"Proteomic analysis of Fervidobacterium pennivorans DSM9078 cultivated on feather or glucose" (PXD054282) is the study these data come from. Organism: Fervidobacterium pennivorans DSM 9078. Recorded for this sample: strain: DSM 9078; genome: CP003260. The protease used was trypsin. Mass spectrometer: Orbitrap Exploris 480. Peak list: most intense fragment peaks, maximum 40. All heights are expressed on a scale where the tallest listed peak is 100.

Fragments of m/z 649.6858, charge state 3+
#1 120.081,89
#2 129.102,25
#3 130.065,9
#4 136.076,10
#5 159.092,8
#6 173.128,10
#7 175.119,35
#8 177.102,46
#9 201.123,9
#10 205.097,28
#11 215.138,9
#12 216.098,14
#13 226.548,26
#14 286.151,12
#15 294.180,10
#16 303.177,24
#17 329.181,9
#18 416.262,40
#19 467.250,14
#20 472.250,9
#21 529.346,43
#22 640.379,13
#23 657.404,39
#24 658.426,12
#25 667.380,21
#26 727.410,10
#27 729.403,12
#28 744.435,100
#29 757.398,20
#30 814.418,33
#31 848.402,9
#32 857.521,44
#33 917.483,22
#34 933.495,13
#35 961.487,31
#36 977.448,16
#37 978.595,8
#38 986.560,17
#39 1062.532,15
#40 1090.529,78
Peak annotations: 175.12 y1, 303.18 y2, 416.26 y3, 529.35 y4, 657.40 y5, 744.44 y6, 857.52 y7, 986.56 y8, 917.48 y15++, 201.12 b2, 472.25 b4, 757.40 b6, 814.42 b7, 961.49 b8, 1090.53 b9, 286.15 y2-NH3, 640.38 y5-NH3, 727.41 y6-NH3, 729.40 y12-H2O++, 173.13 a2, 933.50 a8, 1062.53 a9, 177.10 internal GF-CO, 205.10 internal GF, 216.10 internal SQ, 329.18 internal LSQ, 120.08 imm F, 159.09 imm W
Ranked matches: {"ISDRWVGFELSQLIQR": "99%"}
Theoretical neutral mass: 1946.0374 Da; Error: -0.9 ppm; Organism: Fervidobacterium pennivorans; Observed mass: 1946.036 Da; Order not fixed by the main ion series: D3-R4, W5-V6